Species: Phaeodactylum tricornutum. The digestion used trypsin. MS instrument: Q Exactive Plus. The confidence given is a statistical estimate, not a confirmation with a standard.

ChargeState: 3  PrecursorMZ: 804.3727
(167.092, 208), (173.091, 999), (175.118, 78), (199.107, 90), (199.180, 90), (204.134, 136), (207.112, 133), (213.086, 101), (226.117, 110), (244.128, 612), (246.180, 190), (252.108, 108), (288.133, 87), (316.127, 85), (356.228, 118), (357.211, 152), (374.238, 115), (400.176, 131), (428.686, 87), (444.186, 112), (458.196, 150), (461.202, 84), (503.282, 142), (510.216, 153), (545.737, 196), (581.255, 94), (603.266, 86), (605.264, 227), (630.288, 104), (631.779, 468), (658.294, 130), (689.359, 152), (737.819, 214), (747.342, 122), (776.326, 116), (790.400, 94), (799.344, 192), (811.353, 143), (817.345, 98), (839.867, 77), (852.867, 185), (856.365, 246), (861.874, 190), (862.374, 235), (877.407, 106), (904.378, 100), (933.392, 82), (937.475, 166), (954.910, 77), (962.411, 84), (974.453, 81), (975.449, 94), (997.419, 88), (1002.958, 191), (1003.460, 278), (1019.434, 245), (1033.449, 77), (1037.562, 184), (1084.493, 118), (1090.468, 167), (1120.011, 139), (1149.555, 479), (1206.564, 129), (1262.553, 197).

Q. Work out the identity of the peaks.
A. y(2) +VK = 246.180, y(3) +Q = 374.238, y(4) +E = 503.282, y(5) +W = 689.359, y(6) +T = 790.400, y(7) +F = 937.475, y(9) +PD = 1149.555, y(14)++ = 877.407, y(15)++ +H(cam) = 974.453, y(16)++ +G = 1002.958, y(17)++ +Y = 1084.493, y(18)++ +A = 1120.011, b(2) +TA = 173.091, b(3) +A = 244.128, b(6) +YGH(cam) = 658.294, b(8) +FG = 862.374, b(11) +RED = 1262.553, b(11)++ = 631.779, b(13)++ +PD = 737.819, b(14)++ +F = 811.353, b(15)++ +T = 861.874, b(16)++ +W = 954.910, b(17)++ +E = 1019.434, y(3)-H2O = 356.228, y(3)-NH3 = 357.211, b(3)-H2O = 226.117, b(15)-H2O++ = 852.867, DP internal = 213.086, GH(cam) internal = 252.108, TW internal = 288.133, WE internal = 316.127, WEQ internal = 444.186, GRED internal = 458.196, PDFT internal = 461.202, PDFTWE internal = 776.326, y(16)++ isotope = 1003.460

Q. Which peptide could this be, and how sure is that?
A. TAAYGH(cam)FGREDPDFTWEQVK (90%)

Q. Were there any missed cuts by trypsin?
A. Yes, 1; the enzyme did not cut after R9.